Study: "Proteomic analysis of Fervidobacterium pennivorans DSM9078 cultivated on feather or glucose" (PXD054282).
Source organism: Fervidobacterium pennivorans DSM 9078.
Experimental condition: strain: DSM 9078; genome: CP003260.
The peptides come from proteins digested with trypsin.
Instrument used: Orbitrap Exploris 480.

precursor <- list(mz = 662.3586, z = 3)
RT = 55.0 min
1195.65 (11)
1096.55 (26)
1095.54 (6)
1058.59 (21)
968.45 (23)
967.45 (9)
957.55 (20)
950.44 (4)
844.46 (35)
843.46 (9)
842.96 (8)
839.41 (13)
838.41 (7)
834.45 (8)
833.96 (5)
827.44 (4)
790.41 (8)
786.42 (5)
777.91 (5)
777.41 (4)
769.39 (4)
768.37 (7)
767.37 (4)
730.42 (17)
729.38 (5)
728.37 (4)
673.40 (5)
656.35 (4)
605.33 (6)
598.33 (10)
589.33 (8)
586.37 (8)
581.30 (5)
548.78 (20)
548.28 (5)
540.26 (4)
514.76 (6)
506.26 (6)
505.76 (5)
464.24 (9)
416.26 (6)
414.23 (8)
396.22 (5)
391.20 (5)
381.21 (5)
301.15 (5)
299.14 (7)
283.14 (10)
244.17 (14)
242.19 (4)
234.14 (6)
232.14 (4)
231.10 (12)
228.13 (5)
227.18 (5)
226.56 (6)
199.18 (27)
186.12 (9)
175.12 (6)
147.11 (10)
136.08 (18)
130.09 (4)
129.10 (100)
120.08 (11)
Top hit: DGKLNYVHTLNGSGLAIGR, very strong
Mods: none
Calculated monoisotopic mass: 1984.0490 Da
Error: +2.5 ppm
Matched intensity: 46%
Bond coverage: 12 of 18
Source protein: Serine--tRNA ligase (serS, H9U9M1)
Position in protein: 373-391
Observed mass: 1984.054 Da
Residues the ladder does not order: D1-K3, N5-V7, G14-L15, A16-I17
Peak identities: 844.46 = y9; 1058.59 = y11; 957.55 = y10; 136.08 = imm Y; 730.42 = y8; 1195.65 = y12; 283.14 = b3-H2O; 598.33 = y12 2+; 464.24 = b8 2+; 186.12 = GK internal; 843.46 = y16 2+ M+1; 589.33 = y12-H2O 2+; 790.41 = b7; 414.23 = b4; 586.37 = y6; 834.45 = y16-NH3 2+; 842.96 = y16 2+; 416.26 = y4; 514.76 = b9 2+; 175.12 = y1; 506.26 = b9-H2O 2+ M+1; 786.42 = y15 2+; 505.76 = b9-H2O 2+; 391.20 = LNY internal; 396.22 = b4-H2O; 228.13 = LN internal; 673.40 = y7; 833.96 = y16-H2O 2+; 301.15 = b3; 777.91 = y15-NH3 2+; 777.41 = y15-H2O 2+; 656.35 = precursor-H2O 3+; 232.14 = y2; 242.19 = KL internal; 827.44 = y9-NH3